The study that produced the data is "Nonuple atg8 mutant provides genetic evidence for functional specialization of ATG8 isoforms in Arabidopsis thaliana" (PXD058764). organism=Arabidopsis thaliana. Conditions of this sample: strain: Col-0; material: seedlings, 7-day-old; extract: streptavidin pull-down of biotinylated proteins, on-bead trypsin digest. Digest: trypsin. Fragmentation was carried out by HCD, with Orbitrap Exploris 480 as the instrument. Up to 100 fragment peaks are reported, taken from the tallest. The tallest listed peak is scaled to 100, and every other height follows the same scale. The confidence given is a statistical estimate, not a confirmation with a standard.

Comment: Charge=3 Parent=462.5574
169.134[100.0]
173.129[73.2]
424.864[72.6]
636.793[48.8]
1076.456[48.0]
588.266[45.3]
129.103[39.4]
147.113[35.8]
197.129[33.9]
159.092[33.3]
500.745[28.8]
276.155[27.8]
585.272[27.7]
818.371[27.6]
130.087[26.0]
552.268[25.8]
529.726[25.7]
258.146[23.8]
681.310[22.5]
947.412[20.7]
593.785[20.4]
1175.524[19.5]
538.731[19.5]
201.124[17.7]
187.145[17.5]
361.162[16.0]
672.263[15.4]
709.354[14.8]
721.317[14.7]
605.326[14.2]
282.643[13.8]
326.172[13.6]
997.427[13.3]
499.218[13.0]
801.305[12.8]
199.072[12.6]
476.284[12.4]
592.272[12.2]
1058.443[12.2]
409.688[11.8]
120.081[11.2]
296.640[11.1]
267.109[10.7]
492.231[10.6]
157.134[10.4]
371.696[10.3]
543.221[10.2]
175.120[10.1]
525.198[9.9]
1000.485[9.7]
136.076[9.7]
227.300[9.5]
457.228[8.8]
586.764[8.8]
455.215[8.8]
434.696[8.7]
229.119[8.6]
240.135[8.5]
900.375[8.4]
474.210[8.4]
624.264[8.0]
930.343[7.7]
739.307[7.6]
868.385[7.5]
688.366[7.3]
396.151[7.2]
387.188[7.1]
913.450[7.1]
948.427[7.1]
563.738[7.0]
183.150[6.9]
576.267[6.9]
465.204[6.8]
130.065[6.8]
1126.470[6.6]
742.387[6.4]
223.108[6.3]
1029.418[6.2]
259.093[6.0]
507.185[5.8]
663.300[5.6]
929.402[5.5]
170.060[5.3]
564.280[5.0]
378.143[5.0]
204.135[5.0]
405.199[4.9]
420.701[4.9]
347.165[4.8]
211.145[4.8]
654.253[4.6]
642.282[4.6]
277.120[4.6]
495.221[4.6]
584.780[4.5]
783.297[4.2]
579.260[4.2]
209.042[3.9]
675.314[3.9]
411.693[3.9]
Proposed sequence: IPVEEHEFEEK
Chance of being right: 0.99
Modified residues: none | Elemental formula: C62H92N14O22 | Calculated monoisotopic mass: 1384.6511 Da | Precursor error: -0.5 ppm | Cleavages seen: 10 of 10 | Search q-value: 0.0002 | Residues the ladder does not order: none
Annotation: imm. F (120.08), y1-H2O (129.10), y1-NH3 (130.09), y1 (147.11), a2 (183.15), b2 (211.15), y2-H2O (258.15), y2 (276.16), PVE internal (326.17), EEH-H2O internal (378.14), y3-H2O (387.19), EEH internal (396.15), y3 (405.20), y6²⁺ (409.69), y10³⁺ (424.86), PVEE internal (455.22), y7-H2O²⁺ (465.20), y7²⁺ (474.21), VEEH internal (495.22), EEHE internal (525.20), y8-H2O²⁺ (529.73), y8²⁺ (538.73), EHEF internal (543.22), y4 (552.27), y9-H2O²⁺ (579.26), y9²⁺ (588.27), PVEEH internal (592.27), y10²⁺ (636.79), y5-H2O (663.30), y5 (681.31), PVEEHE internal (721.32), y6 (818.37), y7-H2O (929.40), y7 (947.41), y8-H2O (1058.44), y8 (1076.46), y9 (1175.52)